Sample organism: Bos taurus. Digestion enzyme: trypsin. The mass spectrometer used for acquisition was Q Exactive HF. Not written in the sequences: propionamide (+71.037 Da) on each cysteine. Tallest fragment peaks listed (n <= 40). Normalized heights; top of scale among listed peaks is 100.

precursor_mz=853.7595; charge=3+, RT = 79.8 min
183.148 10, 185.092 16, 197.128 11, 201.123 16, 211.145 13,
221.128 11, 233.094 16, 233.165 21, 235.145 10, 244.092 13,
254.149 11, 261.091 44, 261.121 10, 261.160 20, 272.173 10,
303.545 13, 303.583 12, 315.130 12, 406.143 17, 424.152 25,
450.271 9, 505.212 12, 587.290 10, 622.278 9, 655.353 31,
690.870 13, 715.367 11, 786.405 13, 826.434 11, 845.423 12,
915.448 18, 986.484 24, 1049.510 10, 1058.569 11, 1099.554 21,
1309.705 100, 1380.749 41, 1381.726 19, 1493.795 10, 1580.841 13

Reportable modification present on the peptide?
None to report.

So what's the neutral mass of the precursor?
The calculation (m/z − 1.00728) × 3 returns 2558.257 Da.

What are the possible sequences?
EMYVAANEASIAPILAEAQAHFGR - very strong

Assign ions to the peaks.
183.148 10 internal PI-CO, 185.092 16 n/a, 197.128 11 n/a, 201.123 16 internal SI, 211.145 13 internal PI,
221.128 11 n/a, 233.094 16 a2, 233.165 21 n/a, 235.145 10 n/a, 244.092 13 internal NE,
254.149 11 n/a, 261.091 44 b2, 261.121 10 n/a, 261.160 20 n/a, 272.173 10 n/a,
303.545 13 n/a, 303.583 12 n/a, 315.130 12 internal ANE, 406.143 17 b3-H2O, 424.152 25 b3,
450.271 9 n/a, 505.212 12 b4-H2O, 587.290 10 n/a, 622.278 9 n/a, 655.353 31 y12++,
690.870 13 y13++, 715.367 11 y6, 786.405 13 y7, 826.434 11 y16++, 845.423 12 n/a,
915.448 18 y8, 986.484 24 y9, 1049.510 10 n/a, 1058.569 11 n/a, 1099.554 21 y10,
1309.705 100 y12, 1380.749 41 y13, 1381.726 19 n/a, 1493.795 10 y14, 1580.841 13 y15

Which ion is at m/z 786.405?
At m/z 786.405 the ion is y7, which denotes the last 7 residues (AQAHFGR), charge 1+.